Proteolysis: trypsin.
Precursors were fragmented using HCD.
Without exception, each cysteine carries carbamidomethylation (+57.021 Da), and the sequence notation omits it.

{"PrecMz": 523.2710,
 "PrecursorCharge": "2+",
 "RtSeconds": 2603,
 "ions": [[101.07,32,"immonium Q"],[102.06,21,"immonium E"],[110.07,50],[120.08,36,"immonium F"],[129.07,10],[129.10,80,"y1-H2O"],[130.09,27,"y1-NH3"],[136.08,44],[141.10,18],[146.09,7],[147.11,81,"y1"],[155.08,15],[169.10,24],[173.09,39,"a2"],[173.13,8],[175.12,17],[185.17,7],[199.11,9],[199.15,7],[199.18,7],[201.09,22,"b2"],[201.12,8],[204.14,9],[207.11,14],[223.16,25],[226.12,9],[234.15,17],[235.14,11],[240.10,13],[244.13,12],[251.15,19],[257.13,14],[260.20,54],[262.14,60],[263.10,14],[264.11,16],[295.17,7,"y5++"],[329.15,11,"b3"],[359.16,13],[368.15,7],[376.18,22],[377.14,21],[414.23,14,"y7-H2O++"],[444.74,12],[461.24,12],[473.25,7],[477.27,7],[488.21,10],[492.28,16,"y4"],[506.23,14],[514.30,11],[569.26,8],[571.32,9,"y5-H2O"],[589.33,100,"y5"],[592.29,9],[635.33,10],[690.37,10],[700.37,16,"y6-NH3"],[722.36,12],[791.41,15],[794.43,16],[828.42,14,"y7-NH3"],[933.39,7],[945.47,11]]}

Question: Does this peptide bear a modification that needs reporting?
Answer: The answer is no.

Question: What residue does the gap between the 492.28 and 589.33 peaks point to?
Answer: The gap amounts to 97.05; the matching residue is proline (P) at residue mass 97.05.

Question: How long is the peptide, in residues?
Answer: 9 amino acid residues.

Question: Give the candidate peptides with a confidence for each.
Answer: AEQQPPTFK (prob. 0.99)

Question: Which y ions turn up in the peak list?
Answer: y1, y4 and y5.

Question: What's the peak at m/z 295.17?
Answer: m/z 295.17, ion y5++, the last 5 residues (PPTFK), charge 2+.

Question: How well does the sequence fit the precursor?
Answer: Expected m/z 523.2693; deviation +3.3 ppm.

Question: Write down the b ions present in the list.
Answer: b2 and b3.